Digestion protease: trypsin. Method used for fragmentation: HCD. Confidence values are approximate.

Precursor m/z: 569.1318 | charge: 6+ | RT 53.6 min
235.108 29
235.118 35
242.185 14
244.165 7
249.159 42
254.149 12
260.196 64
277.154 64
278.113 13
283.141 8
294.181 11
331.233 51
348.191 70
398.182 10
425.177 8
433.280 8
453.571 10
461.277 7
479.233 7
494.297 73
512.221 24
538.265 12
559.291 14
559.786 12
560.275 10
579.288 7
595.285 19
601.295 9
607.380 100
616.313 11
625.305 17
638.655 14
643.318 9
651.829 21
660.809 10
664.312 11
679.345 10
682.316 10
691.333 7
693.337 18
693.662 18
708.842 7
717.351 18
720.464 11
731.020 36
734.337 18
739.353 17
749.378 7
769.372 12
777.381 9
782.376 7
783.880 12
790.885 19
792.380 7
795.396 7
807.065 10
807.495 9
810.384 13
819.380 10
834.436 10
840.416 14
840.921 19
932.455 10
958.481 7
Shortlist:
  LSAEHGSLHK(cam)NAMFVPHYNLNANSIIYALK (prob. 0.75)
  LSAEHGSLH(cam)KNAMFVPHYNLNANSIIYALK (prob. 0.15)
Too few site-determining ions to place the modification firmly.
Precursor neutral mass: 3408.747 Da
Explained peaks, taking the likeliest candidate: internal-YA = 235.11 | internal-PH = 235.12 | y2-H2O = 242.19 | a3 = 244.17 | internal-IY-CO = 249.16 | b3-H2O = 254.15 | y2 = 260.20 | internal-IY = 277.15 | internal-YN = 278.11 | y3 = 331.23 | internal-IYA = 348.19 | internal-PHY = 398.18 | internal-SAEH = 425.18 | y8 2+ = 461.28 | y4 = 494.30 | internal-PHYN = 512.22 | b5 = 538.27 | b10 2+ = 559.29 | b6 = 595.29 | y5 = 607.38 | b11 2+ = 616.31 | internal-PHYNL = 625.31 | b17 3+ = 638.66 | b12-NH3 2+ = 643.32 | b12 2+ = 651.83 | b7 = 682.32 | b13-NH3 2+ = 708.84 | b13 2+ = 717.35 | y6 = 720.46 | b19 3+ = 731.02 | internal-PHYNLN = 739.35 | b8-H2O = 777.38 | b14-NH3 2+ = 782.38 | b14 2+ = 790.89 | b8 = 795.40 | y7 = 807.50 | b15 2+ = 840.42 | b15 2+ isotope = 840.92 | b9 = 932.46